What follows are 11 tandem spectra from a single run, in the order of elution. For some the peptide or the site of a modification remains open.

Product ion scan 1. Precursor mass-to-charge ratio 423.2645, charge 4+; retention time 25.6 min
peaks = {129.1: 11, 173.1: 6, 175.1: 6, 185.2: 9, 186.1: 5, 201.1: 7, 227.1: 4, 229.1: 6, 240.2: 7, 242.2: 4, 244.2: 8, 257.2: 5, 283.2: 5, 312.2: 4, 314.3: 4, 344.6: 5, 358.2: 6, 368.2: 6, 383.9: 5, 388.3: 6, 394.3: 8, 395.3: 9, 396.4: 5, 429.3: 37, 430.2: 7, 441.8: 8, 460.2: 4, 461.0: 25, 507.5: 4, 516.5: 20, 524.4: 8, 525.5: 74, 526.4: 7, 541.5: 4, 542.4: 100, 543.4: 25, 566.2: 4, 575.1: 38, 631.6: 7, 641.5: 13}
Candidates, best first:
  KQTALVELLKH(cam)KPK, tentative
  KQTALVELLKHK(cam)PK, doubtful
  KQTALVELLK(cam)HKPK, doubtful
The peaks do not settle the modification site.
Precursor neutral mass: 1689.029 Da
Ions assigned, assuming the first:
129.1: y1-H2O or b2++
240.2: b2-NH3
244.2: y2
257.2: b2
358.2: b3
429.3: b4
430.2: b4 13C
461.0: y7++
516.5: y8-H2O++
524.4: b5-H2O
525.5: y8++
542.4: b5
543.4: b5 13C
575.1: y9++
641.5: b6

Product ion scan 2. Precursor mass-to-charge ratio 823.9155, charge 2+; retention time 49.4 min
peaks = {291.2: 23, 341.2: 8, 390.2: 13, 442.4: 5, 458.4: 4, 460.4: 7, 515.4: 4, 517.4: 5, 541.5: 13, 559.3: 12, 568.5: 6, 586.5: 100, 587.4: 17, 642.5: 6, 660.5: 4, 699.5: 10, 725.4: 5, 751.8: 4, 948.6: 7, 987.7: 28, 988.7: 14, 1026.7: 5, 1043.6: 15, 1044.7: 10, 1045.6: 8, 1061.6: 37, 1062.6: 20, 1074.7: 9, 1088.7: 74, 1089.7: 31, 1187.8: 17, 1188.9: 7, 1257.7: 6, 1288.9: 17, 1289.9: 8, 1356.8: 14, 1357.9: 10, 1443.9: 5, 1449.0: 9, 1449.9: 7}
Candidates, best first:
  TPC(cam)TVTC(pam)NIPVVSGK, leaning
Precursor neutral mass: 1645.816 Da
Ions assigned:
291.2: y3
341.2: b3-H2O
390.2: y4
442.4: b4-H2O
460.4: b4
541.5: b5-H2O
559.3: b5
568.5: y6-H2O
586.5: y6
587.4: y6 13C
642.5: b6-H2O
660.5: b6
699.5: y7
948.6: b8
987.7: y9
988.7: y9 13C
1043.6: b9-H2O
1044.7: b9-H2O 13C
1061.6: b9
1062.6: b9 13C
1088.7: y10
1089.7: y10 13C
1187.8: y11
1188.9: y11 13C
1257.7: b11
1288.9: y12
1289.9: y12 13C
1356.8: b12
1357.9: b12 13C
1443.9: b13
1449.0: y13
1449.9: y13 13C

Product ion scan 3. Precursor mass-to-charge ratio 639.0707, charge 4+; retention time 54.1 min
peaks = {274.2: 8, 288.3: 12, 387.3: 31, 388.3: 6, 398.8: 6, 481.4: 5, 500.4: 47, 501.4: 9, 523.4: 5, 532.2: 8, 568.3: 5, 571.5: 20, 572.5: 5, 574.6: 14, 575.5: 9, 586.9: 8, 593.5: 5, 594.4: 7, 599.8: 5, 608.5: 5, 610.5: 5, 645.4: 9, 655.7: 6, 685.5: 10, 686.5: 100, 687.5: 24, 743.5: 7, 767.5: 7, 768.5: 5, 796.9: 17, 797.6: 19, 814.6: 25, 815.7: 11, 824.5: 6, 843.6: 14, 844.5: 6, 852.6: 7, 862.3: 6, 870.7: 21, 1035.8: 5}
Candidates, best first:
  KNC(cam)ELFEKHGEYGFQN(deam)ALIVR, tentative
  KNC(cam)ELFEKHGEYGFQ(deam)NALIVR, doubtful
  KNC(cam)ELFEKHGEYGFQNALIVR at M+1, doubtful
Precursor neutral mass: 2552.254 Da
Ions assigned, assuming the first:
274.2: y2
387.3: y3
388.3: y3 13C
481.4: y8++
500.4: y4
501.4: y4 13C
532.2: b4
571.5: y5
572.5: y5 13C
645.4: b5
685.5: b17+++
686.5: y6
687.5: y6 13C
796.9: b13++
814.6: y7
815.7: y7 13C
870.7: b14++

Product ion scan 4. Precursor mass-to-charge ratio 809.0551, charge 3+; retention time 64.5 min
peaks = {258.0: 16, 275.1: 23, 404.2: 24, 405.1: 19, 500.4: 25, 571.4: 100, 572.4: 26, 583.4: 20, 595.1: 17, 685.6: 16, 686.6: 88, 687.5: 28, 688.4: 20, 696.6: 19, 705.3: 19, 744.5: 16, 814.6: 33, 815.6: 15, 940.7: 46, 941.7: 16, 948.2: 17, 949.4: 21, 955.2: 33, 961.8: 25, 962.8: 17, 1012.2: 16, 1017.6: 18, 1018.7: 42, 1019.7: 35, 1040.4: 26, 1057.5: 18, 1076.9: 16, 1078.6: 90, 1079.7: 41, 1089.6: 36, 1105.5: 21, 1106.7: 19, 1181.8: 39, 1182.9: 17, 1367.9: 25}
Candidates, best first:
  NC(cam)ELFEKHGEYGFQN(deam)ALIVR, fairly confident
  NC(cam)ELFEKHGEYGFQ(deam)NALIVR, doubtful
The peaks do not settle the modification site.
Modifications: carbamidomethylation on C2 and deamidation on N15; Elemental formula: C108H161N29O33S; Precursor mass error: -4.0 ppm; Bonds covered: 11 of 19; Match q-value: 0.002; Precursor neutral mass: 2424.143 Da
Ions assigned, assuming the first:
258.0: b2-NH3
275.1: b2
404.2: b3
500.4: y4 or b4-NH3
571.4: y5
572.4: y5 13C
686.6: y6
687.5: y6 13C
814.6: y7
815.6: y7 13C
955.2: y16++
961.8: y8
962.8: y8 13C
1018.7: y9
1019.7: y9 13C
1076.9: b18++
1181.8: y10
1182.9: y10 13C
1367.9: y12

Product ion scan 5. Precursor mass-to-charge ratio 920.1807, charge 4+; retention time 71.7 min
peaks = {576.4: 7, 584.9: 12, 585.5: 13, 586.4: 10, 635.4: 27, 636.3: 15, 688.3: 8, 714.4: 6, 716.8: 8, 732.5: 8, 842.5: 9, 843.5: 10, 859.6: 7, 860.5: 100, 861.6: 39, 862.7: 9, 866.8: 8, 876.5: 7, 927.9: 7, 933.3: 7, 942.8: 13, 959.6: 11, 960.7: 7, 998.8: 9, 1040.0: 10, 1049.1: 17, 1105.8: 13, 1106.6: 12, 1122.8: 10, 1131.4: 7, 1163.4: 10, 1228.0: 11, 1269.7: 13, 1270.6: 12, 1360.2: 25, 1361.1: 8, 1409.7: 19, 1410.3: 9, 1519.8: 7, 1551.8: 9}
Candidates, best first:
  C(cam)C(cam)TESLVN(deam)RRPC(cam)FSDLTLDETYVPKPFDEK, leaning
Precursor neutral mass: 3676.694 Da
Ions assigned:
635.4: y5
636.3: y5 13C
688.3: b11++
842.5: y7-H2O
843.5: y7-NH3
860.5: y7
861.6: y7 13C
942.8: b15++
959.6: y8
960.7: y8 13C
998.8: b16++ or y17++
1122.8: y9
1228.0: b20++
1269.7: b21-H2O++
1360.2: b22++
1409.7: b23++

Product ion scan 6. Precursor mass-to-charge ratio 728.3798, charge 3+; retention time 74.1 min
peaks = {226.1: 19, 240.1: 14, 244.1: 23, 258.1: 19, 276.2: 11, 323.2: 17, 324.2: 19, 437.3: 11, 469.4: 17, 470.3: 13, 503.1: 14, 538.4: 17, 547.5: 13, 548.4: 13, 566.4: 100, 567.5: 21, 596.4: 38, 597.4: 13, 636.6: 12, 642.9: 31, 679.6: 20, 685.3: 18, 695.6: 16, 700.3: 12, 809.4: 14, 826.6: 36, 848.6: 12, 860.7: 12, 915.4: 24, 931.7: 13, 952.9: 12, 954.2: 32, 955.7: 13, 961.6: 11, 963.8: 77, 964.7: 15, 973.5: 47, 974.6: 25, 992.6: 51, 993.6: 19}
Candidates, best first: no reliable match
Precursor neutral mass: 2182.118 Da

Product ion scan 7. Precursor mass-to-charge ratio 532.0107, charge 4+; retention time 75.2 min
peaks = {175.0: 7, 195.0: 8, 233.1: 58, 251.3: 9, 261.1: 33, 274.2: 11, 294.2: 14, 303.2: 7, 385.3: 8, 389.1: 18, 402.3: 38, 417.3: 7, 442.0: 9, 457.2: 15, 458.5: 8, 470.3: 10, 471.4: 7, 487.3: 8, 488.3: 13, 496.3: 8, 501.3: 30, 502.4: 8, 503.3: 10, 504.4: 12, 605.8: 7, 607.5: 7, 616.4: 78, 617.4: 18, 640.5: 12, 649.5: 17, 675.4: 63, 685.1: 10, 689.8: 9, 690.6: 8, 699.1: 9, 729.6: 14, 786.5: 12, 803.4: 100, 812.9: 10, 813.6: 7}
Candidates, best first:
  GHYTEGAELVDSVLDVVRK plus a calcium ion in place of two protons (+37.947 Da), site not determined, fairly confident
Precursor neutral mass: 2124.014 Da
Ions assigned:
195.0: b2
251.3: y4++
303.2: y2
385.3: y3-NH3
402.3: y3
458.5: y8++
501.3: y4
502.4: y4 13C
605.8: b11++
616.4: y5
617.4: y5 13C
649.5: b12++
699.1: b13++
729.6: y6
812.9: b15++

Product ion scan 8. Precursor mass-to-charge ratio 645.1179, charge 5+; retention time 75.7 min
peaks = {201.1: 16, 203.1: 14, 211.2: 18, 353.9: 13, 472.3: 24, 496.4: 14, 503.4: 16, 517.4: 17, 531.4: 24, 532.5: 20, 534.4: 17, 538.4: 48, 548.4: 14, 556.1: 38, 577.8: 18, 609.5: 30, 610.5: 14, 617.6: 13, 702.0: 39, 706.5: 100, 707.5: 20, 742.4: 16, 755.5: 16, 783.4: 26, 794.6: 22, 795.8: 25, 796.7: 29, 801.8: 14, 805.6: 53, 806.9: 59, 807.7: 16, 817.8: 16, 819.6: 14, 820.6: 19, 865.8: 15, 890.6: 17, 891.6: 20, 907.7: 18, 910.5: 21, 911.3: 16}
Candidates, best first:
  TTGIVMDSGDGVTHTVPIYEGYALPHAILR, carrying a calcium ion in place of two protons (+37.947 Da) at an undetermined site, tentative
Precursor neutral mass: 3220.553 Da
Ions assigned:
203.1: b2
353.9: y6++
472.3: b5 or y4
556.1: y10++
609.5: y5
610.5: y5 13C
702.0: y12++
706.5: y6
707.5: y6 13C
805.6: b16++
819.6: y7
890.6: y8
910.5: b18++

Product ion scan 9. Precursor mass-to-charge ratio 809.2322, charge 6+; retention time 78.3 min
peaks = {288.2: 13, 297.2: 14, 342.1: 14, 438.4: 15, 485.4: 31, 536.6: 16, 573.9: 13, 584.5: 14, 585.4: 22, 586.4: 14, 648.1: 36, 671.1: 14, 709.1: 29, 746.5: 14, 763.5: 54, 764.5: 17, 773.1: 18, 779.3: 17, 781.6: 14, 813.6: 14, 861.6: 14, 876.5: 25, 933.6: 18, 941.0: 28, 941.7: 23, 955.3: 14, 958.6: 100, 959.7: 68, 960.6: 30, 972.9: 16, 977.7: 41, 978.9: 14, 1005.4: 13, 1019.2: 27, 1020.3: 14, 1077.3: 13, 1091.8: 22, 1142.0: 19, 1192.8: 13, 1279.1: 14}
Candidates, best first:
  RPC(cam)FSDLTLDETYVPKPFDEKFFTFHADIC(cam)TLPDTEKQIK at M+1, fairly confident
Modifications: carbamidomethylation on C3 and carbamidomethylation on C30; Elemental formula: C221H330N52O67S2; Bonds covered: 7 of 39; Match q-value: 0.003; Precursor neutral mass: 4849.350 Da (M+1 peak)
Ions assigned:
536.6: y9++
746.5: y6
763.5: b6
764.5: b6 13C
861.6: y7
876.5: b7
958.6: y8
959.7: y8 13C
977.7: b8

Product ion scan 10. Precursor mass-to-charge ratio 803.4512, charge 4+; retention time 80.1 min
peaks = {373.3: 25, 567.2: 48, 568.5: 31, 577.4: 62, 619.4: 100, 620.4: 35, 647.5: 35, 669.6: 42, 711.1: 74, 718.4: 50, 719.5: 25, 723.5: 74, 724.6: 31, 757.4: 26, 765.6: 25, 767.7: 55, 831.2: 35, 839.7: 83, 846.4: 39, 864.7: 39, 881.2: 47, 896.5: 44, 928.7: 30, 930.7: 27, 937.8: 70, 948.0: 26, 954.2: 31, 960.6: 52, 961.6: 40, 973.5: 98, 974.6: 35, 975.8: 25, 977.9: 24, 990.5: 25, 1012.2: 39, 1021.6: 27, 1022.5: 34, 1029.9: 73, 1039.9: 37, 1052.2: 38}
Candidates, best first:
  (cam)-NQQKQLEQVIAINLLPSRDTQYLSLIK, doubtful
  NQQK(cam)QLEQVIAINLLPSRDTQYLSLIK, doubtful
The peaks do not settle the modification site.
Precursor neutral mass: 3209.776 Da
Ions assigned, assuming the first:
373.3: y3
577.4: b9++
669.6: b11++
711.1: y12++ or b18+++
767.7: y13++
839.7: b14++
864.7: y7
881.2: y15++
896.5: b15++
928.7: y24+++ or y16-H2O++
937.8: y16++
973.5: y17++
1022.5: b26+++
1029.9: y18++

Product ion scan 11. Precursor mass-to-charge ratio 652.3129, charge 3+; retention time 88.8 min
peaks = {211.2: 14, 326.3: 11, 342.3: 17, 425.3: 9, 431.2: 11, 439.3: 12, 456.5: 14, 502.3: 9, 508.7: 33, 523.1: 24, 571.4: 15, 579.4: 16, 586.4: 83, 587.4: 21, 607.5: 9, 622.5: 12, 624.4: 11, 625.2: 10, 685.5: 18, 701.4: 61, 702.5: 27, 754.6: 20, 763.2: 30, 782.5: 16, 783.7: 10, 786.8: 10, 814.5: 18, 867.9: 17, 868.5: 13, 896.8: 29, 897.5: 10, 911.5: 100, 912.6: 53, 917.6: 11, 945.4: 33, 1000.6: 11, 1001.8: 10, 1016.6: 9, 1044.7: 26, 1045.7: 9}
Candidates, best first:
  YGPIVDVYVPLDFYTR plus a calcium ion in place of two protons (+37.947 Da), site not determined, fairly confident
Precursor neutral mass: 1953.917 Da
Ions assigned:
431.2: b4
439.3: y3
456.5: y7++
523.1: b9++
571.4: b10++
586.4: y4
685.5: b12++
701.4: y5
702.5: y5 13C
763.2: y12++
782.5: b7
814.5: y6
867.9: y14++
896.8: y15++
911.5: y7
912.6: y7 13C
945.4: b8

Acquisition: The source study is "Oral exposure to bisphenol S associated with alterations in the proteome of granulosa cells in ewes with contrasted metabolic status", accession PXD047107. This one is from Ovis aries. Conditions of this sample: strain: Ile-de-France; material: granulosa cells from preovulatory follicles; fraction: gel band 3. The sample was digested using trypsin. Spectrometer: LTQ Orbitrap Velos. Expect fragment mass errors of up to 0.5 m/z.